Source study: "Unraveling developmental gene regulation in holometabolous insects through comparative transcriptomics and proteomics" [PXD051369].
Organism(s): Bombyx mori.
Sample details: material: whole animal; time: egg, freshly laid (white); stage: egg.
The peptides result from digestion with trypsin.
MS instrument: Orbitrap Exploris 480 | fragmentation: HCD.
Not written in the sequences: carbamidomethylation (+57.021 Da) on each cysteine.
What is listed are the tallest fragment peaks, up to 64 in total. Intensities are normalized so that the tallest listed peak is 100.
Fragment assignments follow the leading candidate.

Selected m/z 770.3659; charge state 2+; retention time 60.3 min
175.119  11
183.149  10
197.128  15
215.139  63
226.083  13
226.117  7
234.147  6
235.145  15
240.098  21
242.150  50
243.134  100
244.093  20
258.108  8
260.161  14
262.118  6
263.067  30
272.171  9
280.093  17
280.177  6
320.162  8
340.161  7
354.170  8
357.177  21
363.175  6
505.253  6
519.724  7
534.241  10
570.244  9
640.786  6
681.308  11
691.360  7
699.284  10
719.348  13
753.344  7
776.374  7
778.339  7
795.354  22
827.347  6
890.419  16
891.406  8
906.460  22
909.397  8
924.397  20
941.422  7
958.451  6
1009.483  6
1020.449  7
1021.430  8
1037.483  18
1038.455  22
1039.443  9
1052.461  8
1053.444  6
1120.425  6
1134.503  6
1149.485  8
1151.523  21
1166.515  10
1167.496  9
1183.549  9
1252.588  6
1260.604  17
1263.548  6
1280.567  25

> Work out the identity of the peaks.
- 215.139: a2
- 242.150: y2-H2O
- 243.134: b2
- 260.161: y2
- 340.161: NPQ internal
- 357.177: b3
- 363.175: PQH internal
- 534.241: PQHGN internal
- 640.786: b11^2
- 681.308: PQHGNF internal
- 719.348: b6
- 776.374: b7
- 890.419: b8
- 941.422: y8-NH3
- 1009.483: a9
- 1020.449: b9-NH3
- 1037.483: b9
- 1134.503: b10-NH3
- 1151.523: b10
- 1166.515: y10-NH3
- 1183.549: y10
- 1263.548: b11-NH3
- 1280.567: b11

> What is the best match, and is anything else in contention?
LENPQHGNFNEQL
ID confidence: confident
Also possible: none close

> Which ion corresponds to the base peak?
Ion b2 is the peak at m/z 243.134: the first 2 residues (LE), charge 1+.